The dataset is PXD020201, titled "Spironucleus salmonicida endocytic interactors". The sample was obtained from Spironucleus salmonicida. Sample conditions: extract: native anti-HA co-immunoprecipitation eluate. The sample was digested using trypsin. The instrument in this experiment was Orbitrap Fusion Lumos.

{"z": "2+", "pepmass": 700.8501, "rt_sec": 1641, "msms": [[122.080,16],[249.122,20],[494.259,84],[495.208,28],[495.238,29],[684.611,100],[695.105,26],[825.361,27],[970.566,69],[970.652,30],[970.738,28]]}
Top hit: TLTFIDTDPSYK 60%
Precursor neutral mass: 1399.686 Da
Interpreted peaks:
494.259,y4
825.361,y7 +DTD